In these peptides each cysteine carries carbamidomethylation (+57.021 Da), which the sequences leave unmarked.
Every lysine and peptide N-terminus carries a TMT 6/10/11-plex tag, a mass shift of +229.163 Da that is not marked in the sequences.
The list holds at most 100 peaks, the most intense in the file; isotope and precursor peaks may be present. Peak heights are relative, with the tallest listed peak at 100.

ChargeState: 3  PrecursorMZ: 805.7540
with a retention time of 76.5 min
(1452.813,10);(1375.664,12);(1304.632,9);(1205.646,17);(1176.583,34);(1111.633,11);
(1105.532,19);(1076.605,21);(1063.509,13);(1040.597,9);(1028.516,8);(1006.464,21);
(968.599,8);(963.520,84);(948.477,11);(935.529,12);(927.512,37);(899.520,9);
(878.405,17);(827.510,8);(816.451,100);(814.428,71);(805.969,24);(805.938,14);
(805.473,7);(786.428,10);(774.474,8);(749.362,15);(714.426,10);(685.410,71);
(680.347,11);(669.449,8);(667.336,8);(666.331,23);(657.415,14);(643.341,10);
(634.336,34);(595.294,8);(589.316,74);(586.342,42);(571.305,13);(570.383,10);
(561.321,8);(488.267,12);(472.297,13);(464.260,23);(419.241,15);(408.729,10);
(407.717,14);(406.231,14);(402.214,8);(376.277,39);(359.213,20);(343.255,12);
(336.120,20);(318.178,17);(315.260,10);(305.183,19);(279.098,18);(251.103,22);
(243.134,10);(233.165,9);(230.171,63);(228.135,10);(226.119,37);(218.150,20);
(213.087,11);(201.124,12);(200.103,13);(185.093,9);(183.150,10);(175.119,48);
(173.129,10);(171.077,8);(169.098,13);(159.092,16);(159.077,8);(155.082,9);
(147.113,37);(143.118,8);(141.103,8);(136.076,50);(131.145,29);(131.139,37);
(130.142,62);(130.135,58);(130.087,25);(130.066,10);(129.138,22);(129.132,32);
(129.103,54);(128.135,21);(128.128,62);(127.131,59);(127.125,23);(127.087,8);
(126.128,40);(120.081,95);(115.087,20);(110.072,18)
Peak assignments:
126.128 → tag reporter
127.125 → tag reporter
127.131 → tag reporter
128.128 → tag reporter
128.135 → tag reporter
129.132 → tag reporter
129.138 → tag reporter
130.135 → tag reporter
130.142 → tag reporter
131.139 → tag reporter
131.145 → tag reporter
175.119 → y1+
230.171 → tag ion
488.267 → b3+
561.321 → a4+
571.305 → b4-H2O+
589.316 → b4+
634.336 → y5+
749.362 → y6+
786.428 → a6+
814.428 → b6+
878.405 → y7+
899.520 → a7+
927.512 → b7+
1006.464 → y8+
1040.597 → b8+
1105.532 → y9+
1111.633 → b9+
1304.632 → y11+
1375.664 → y12+
Possible peptides:
- GNSTPQLLAQAVQEDSCVIR | 0.99
Theoretical neutral mass: 2414.2427 Da
Precursor mass error: -1.0 ppm
From protein: Protein wings apart-like (wapl, Q9W517)
Protein positions: 598-617
Order not fixed by the main ion series: G1-S3, P5-Q6, Q10-A11, S16-I19

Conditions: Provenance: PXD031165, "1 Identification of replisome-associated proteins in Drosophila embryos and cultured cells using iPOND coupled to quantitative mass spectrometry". This one is from Drosophila melanogaster. The digest was prepared with trypsin. The fragments were produced by HCD.